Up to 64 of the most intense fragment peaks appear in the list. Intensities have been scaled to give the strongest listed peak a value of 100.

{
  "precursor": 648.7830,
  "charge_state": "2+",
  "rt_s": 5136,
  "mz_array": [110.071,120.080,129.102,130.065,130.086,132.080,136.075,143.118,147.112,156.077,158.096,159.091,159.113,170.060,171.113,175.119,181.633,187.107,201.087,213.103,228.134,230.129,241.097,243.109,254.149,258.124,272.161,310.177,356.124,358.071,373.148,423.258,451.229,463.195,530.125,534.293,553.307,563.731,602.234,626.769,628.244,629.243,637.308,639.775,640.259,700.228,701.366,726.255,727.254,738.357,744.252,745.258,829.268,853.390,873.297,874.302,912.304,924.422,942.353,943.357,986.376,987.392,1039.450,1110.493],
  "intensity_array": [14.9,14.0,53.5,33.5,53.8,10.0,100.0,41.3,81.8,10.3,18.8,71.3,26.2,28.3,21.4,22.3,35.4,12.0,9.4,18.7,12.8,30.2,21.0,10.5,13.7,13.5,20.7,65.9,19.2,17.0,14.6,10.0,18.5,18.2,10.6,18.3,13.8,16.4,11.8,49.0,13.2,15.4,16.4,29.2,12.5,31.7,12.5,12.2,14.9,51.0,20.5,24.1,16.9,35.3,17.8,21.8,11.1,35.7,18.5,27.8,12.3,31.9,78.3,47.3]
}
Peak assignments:
* 120.080 = imm(F)
* 159.091 = imm(W)
* 175.119 = y1
* 230.129 = a2
* 258.124 = b2
* 373.148 = b3
* 451.229 = y3
* 463.195 = int WFE
* 637.308 = y4
* 639.775 = parent-H2O^2
* 738.357 = y5
* 853.390 = y6
* 924.422 = y7
* 1039.450 = y8
* 1110.493 = y9
Peptide matches:
1. WADADTWFER (near certain)
Mods: none | Elemental formula: C60H77N15O18 | Calculated monoisotopic mass: 1295.5571 Da | Precursor mass error: -4.4 ppm | Backbone bonds with an ion: 8 of 9 | Observed mass: 1295.551 Da | Termini: one end was not made by the enzyme

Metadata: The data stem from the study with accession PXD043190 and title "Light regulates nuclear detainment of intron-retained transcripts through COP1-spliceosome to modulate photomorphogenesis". The sample under study is from Arabidopsis thaliana. Recorded for this sample: genotype: DCS2 overexpression (YFP tag); treatment: immunoprecipitation bait DCS2 (YFP tag). Cleaved with trypsin. Data were collected with HCD fragmentation on Orbitrap Fusion.